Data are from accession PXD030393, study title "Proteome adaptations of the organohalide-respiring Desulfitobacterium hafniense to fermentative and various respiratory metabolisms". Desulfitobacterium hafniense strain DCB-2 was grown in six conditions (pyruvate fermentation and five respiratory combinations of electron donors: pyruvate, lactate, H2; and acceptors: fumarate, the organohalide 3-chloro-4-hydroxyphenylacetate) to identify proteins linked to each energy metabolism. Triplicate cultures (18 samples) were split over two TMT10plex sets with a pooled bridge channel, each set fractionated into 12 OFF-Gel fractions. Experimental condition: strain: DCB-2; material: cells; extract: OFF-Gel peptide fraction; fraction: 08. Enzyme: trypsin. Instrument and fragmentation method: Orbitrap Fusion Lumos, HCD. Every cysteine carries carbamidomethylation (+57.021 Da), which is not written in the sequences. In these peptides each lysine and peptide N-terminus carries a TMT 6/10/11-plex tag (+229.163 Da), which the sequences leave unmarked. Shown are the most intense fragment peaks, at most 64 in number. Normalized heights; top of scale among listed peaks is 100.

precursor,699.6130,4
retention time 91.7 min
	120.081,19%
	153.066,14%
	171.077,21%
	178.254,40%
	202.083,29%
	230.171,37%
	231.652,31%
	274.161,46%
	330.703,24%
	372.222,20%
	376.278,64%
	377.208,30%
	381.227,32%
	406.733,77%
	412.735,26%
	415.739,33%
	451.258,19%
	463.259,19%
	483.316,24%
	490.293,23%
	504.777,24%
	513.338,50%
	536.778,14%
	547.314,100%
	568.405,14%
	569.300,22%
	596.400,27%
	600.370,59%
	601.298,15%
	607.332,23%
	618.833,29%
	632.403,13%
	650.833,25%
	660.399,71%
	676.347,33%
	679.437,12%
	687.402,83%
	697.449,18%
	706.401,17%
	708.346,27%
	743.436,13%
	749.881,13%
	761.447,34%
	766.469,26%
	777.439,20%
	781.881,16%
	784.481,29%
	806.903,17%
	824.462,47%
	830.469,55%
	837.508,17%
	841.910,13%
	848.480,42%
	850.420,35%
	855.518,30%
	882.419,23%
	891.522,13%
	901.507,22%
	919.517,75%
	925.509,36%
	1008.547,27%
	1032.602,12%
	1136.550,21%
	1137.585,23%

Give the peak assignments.
immonium F = 120.081 | internal SN = 202.083 | whole tag = 230.171 | y1 = 376.278 | b1 = 377.208 | y5++ = 412.735 | y6++ = 463.259 | b3-CH4SO = 483.316 | b2 = 490.293 | y7-CH4SO++ = 504.777 | y2 = 513.338 | y7++ = 536.778 | b3 = 547.314 | y8-CH4SO++ = 569.300 | b4-CH4SO = 596.400 | y3 = 600.370 | y8++ = 601.298 | y9-CH4SO++ = 618.833 | a4 = 632.403 | y9++ = 650.833 | b4 = 660.399 | y10-CH4SO++ = 676.347 | y4 = 687.402 | b5-CH4SO = 697.449 | y10++ = 708.346 | b5-H2O = 743.436 | y11-CH4SO++ = 749.881 | b5 = 761.447 | y11++ = 781.881 | b6-CH4SO = 784.481 | y5 = 824.462 | b6-H2O = 830.469 | b6 = 848.480 | y13-CH4SO++ = 850.420 | b7-CH4SO = 855.518 | y13++ = 882.419 | a7 = 891.522 | b7-H2O = 901.507 | b7 = 919.517 | y6 = 925.509 | y7-CH4SO = 1008.547 | b8 = 1032.602 | y8-CH4SO = 1137.585

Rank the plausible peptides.
M[Oxidation]IGLTSALSNFDVEM[Oxidation]THSSHK 0.99

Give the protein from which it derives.
Methyl-accepting chemotaxis sensory transducer (Dhaf_2177, B8FSK0), residues 62 to 82.